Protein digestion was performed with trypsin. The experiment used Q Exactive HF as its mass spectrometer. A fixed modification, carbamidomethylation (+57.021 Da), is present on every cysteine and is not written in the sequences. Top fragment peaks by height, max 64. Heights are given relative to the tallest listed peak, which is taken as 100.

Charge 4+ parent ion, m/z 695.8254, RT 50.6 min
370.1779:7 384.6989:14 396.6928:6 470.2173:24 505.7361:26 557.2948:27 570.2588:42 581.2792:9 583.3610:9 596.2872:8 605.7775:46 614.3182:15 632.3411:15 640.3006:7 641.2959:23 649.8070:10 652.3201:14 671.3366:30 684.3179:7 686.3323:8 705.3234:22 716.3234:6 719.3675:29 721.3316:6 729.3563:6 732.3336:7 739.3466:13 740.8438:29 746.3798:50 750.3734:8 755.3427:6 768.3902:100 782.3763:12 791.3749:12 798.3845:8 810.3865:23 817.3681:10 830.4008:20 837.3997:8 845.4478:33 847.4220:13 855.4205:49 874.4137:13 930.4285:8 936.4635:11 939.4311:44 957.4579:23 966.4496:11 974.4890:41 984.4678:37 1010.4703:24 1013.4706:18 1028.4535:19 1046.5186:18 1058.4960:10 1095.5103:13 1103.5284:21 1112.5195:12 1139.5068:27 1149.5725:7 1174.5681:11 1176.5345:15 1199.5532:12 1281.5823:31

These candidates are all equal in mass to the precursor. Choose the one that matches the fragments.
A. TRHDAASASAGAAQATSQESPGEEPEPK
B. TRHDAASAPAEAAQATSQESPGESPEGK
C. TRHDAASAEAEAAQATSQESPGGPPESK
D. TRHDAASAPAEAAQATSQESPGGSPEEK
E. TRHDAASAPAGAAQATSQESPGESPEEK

C; TRHDAASAEAEAAQATSQESPGGPPESK.

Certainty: confident
What each peak is:
ion	m/z
y8	768.3902
y9	855.4205
b12++	605.7775
b9	939.4311
b11++	570.2588
y10	984.4678
b13	1281.5823
y7	671.3366
b15++	740.8438
y5	557.2948
b11	1139.5068
b10++	505.7361
b10	1010.4703
b9++	470.2173
b8	810.3865
b13++	641.2959
b14++	705.3234
y6	614.3182
y8++	384.6989
b6	652.3201
y11-NH3	1095.5103
b7	739.3466
b16++	791.3749
y12	1199.5532
y11	1112.5195
y10-H2O	966.4496
b5	581.2792
y8-H2O	750.3734
y14++	686.3323
b15-NH3++	732.3336
b7++	370.1779
b8-H2O++	396.6928
b7-H2O	721.3316
Likely interfering peptide: KAAAQLLQSQAQQSGAQQTK/3 at m/z 695.71, with b6 583.3610, y6 632.3411, y7 719.3675, y10 1046.5186